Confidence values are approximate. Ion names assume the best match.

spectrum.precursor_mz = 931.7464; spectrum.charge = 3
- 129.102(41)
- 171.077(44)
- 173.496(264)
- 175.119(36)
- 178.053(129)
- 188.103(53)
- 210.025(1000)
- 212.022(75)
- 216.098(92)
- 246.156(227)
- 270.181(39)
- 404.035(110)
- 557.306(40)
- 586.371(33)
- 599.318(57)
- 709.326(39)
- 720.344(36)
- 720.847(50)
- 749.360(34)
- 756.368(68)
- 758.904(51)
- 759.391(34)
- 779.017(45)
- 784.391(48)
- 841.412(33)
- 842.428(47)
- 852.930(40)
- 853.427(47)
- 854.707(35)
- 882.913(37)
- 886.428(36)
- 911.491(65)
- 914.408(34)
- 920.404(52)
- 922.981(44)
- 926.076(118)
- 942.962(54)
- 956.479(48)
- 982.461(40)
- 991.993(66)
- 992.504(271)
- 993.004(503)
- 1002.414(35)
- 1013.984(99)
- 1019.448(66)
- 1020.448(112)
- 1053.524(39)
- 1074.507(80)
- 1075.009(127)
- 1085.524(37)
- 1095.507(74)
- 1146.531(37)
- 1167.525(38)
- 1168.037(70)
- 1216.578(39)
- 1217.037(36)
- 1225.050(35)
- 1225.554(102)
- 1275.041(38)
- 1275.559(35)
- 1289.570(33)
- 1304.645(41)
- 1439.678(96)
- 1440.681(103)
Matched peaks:
m/z 175.119: y(1) +R
m/z 246.156: y(2) +A
m/z 756.368: y(6)
m/z 956.479: y(8) +TV
m/z 1085.524: y(9) +E
m/z 1439.678: y(12) +PQE
m/z 720.344: y(12)^2
m/z 784.391: y(13)^2 +K
m/z 852.930: y(14)^2 +H
m/z 1074.507: y(18)^2
m/z 1167.525: y(20)^2 +GE
m/z 1225.050: y(21)^2 +D
m/z 1289.570: y(22)^2 +E
m/z 216.098: b(2) +NT
m/z 1217.037: b(21)^2
m/z 188.103: a(2)
m/z 926.076: precursor-17^3
m/z 720.847: y(12)^2 iso1
m/z 853.427: y(14)^2 iso1
m/z 1075.009: y(18)^2 iso1
m/z 1440.681: y(12) iso1
Ranked matches:
1. NTEDGEGQEEHKPQEETVTFFDAR, 99%
Modifications: none
Formula: C117H173N33O47
Calculated monoisotopic mass: 2792.2162 Da
Backbone bonds with an ion: 13 of 23
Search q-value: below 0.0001
Protein: AHNAK nucleoprotein 2 (Ahnak2, A0A7N9VR94)
Location: 3424-3447
Species: Mus musculus
Measured neutral mass: 2792.217 Da

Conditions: Sample source (organism): Mus musculus. The enzyme used for digestion was trypsin. Mass spectrometer: Orbitrap Fusion Lumos. Fragmentation method: HCD.